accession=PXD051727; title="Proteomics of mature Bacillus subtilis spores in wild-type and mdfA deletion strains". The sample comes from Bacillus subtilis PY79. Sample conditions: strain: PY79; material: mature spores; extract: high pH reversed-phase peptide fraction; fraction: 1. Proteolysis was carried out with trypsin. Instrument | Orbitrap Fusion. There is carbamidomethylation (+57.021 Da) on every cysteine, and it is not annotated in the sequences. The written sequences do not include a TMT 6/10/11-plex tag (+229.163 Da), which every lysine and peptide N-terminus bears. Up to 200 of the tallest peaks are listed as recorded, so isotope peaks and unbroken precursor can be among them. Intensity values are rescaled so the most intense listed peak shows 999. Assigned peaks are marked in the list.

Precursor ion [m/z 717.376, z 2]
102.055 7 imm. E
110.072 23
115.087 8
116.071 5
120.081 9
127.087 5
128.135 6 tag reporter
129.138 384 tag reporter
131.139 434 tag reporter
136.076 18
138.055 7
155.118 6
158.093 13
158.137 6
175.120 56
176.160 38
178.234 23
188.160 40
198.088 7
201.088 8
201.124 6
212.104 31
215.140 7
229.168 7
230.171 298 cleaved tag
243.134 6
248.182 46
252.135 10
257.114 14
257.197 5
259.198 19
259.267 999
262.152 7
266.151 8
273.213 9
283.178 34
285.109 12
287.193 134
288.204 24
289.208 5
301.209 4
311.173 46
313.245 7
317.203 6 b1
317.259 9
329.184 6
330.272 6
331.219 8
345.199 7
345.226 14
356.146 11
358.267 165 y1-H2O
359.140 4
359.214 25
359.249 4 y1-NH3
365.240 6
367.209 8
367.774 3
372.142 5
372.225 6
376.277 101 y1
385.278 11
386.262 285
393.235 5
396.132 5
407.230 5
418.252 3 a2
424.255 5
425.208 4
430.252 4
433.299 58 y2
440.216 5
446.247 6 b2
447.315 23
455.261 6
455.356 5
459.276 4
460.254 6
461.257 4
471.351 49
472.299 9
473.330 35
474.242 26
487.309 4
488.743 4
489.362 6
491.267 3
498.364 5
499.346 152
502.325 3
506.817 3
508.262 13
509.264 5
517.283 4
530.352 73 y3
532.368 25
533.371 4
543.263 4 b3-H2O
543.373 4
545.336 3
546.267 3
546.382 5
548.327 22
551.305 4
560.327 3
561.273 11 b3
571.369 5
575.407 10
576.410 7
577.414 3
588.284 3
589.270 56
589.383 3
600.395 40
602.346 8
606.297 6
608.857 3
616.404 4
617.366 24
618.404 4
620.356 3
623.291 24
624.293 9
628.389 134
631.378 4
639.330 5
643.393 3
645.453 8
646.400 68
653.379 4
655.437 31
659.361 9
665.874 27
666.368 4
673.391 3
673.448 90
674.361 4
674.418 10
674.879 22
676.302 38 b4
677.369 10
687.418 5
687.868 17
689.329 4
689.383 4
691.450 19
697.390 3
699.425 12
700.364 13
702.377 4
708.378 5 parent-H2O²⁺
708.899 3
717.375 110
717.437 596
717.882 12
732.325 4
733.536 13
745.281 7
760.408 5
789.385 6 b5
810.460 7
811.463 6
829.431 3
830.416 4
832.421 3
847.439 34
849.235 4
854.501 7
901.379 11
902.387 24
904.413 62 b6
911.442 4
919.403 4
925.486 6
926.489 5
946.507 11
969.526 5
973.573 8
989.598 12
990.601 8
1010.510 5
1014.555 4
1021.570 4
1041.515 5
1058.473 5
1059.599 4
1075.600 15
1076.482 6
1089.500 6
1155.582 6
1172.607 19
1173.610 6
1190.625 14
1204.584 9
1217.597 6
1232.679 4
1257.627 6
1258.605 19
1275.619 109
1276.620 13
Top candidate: SEDDLDPGK
ID confidence: probable
Modifications: only the fixed ones; Molecular formula: C55[13C]8H102N12[15N]2O23; Bond coverage: 8 of 8; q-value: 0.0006